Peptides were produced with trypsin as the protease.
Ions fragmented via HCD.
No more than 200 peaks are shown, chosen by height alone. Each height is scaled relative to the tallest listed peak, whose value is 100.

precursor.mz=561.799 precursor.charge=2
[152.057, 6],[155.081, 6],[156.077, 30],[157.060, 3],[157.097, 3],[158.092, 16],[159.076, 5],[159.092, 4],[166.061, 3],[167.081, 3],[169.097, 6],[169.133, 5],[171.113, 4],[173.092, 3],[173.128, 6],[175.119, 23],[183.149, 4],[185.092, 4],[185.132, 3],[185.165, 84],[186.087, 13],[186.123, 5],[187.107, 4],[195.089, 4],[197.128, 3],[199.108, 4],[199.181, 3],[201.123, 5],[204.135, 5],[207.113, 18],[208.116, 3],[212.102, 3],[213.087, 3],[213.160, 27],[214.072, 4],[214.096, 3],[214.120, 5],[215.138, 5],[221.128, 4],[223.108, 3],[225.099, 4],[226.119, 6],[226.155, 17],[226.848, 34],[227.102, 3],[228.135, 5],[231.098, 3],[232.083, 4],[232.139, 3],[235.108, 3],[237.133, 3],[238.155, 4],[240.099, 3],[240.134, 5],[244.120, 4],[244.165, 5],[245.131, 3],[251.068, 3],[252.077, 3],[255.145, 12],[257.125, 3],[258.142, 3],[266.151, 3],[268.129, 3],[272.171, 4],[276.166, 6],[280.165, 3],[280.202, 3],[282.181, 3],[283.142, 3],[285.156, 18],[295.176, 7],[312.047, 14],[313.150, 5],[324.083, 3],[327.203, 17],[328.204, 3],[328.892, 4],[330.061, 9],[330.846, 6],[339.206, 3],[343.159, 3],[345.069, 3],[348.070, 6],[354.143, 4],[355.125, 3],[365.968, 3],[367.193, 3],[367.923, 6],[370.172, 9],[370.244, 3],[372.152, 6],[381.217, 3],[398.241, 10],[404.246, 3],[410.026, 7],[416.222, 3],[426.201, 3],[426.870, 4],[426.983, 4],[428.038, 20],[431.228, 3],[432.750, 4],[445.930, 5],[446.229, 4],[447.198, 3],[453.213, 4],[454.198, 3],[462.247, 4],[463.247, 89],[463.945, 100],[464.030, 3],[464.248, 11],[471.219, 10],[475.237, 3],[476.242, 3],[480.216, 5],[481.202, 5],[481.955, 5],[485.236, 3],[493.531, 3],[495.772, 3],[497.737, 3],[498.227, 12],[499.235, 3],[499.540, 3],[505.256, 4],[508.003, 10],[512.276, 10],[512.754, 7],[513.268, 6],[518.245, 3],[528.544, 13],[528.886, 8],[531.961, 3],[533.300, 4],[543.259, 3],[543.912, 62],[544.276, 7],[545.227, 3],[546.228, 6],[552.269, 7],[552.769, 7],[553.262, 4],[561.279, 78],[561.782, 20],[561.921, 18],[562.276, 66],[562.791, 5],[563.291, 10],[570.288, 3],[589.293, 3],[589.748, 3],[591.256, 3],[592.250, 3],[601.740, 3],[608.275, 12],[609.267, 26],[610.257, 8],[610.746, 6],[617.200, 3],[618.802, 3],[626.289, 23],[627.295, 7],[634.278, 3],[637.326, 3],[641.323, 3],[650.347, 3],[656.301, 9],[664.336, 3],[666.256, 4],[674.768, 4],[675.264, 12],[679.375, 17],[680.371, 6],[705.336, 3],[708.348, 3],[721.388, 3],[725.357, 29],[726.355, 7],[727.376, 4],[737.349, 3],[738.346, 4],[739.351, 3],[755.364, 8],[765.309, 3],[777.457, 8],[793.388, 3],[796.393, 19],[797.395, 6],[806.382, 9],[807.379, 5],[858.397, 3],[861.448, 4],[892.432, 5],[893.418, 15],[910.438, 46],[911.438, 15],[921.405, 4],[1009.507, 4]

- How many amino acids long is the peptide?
  Length: 10 residues.

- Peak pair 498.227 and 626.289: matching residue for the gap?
  The spacing comes out at 128.062. That corresponds to glutamine (Q), residue mass 128.059.

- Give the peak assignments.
  156.077 = y1, 185.165 = a2, 213.160 = b2, 237.133 = y2-H2O, 255.145 = y2, 285.156 = internal-VNA, 327.203 = b3, 328.204 = b3 13C, 343.159 = internal-QDV, 370.172 = y3, 370.244 = a4, 372.152 = internal-QQD, 381.217 = b4-NH3, 398.241 = b4, 471.219 = internal-VQQD, 480.216 = y4-H2O, 481.202 = y4-NH3, 498.227 = y4, 499.235 = y4 13C, 505.256 = y9++, 608.275 = y5-H2O, 609.267 = y5-NH3, 626.289 = y5, 627.295 = y5 13C, 725.357 = y6, 726.355 = y6 13C, 796.393 = y7, 797.395 = y7 13C, 892.432 = y8-H2O, 893.418 = y8-NH3, 910.438 = y8, 911.438 = y8 13C, 1009.507 = y9

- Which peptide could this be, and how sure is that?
  1. LVNAVQQDVH - near certain

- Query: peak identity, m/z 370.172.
  The annotation at m/z 370.172 is y3, which stands for the last 3 residues (DVH), charge 1+.